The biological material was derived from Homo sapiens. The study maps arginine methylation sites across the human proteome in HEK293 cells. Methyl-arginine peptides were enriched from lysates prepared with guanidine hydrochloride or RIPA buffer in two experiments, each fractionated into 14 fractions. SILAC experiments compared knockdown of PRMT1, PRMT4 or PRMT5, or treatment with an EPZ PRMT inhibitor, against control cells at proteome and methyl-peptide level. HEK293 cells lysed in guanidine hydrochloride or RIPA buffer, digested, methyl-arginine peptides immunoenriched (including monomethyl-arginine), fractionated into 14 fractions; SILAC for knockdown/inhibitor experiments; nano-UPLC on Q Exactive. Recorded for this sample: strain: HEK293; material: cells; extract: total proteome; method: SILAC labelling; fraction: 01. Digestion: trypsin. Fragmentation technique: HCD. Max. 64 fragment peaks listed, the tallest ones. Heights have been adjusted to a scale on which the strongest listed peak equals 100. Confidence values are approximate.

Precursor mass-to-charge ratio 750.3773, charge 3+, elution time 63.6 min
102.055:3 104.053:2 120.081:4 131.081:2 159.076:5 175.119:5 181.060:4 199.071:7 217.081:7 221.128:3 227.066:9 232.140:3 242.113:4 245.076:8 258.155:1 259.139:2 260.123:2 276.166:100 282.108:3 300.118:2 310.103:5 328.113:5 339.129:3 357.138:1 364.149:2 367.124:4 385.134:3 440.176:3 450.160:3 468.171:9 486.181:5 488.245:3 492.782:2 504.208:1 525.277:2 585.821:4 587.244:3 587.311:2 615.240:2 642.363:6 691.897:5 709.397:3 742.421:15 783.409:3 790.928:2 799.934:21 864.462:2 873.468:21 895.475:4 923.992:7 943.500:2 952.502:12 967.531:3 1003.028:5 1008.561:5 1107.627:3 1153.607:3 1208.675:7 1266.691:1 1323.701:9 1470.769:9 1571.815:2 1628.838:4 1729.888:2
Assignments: 175.119: y(1) +R; 276.166: y(2) +T; 488.245: y(4) +PD; 587.311: y(5) +V; 492.782: y(9)^2+; 585.821: y(10)^2+ +W; 642.363: y(11)^2+ +L; 691.897: y(12)^2+ +V; 742.421: y(13)^2+ +T; 799.934: y(14)^2+ +D; 873.468: y(15)^2+ +F; 923.992: y(16)^2+ +T; 952.502: y(17)^2+ +G; 1003.028: y(18)^2+ +T; 245.076: b(2) +ED; 258.155: y(2)-H2O; 259.139: y(2)-NH3; 783.409: y(7)-NH3; 967.531: y(9)-NH3; 1153.607: y(10)-NH3; 1266.691: y(11)-NH3; 790.928: y(14)-H2O^2+; 864.462: y(15)-H2O^2+; 943.500: y(17)-H2O^2+; 227.066: b(2)-H2O; 328.113: b(3)-H2O; 385.134: b(4)-H2O; 486.181: b(5)-H2O; 102.055: a(1); 217.081: a(2); 131.081: int TG-CO; 159.076: int TG; 242.113: int TGT-H2O; 260.123: int TGT; 364.149: int TFD; 120.081: imm F
Possible identities:
1. EDTGTFDTVLWAIGRVPDTR (99%)
Mass error: -1.0 ppm
Matched intensity: 73%
Bonds covered: 14 of 19
Organism: Homo sapiens
Order not shown by the fragments: E1-D2, A12-R15, P17-D18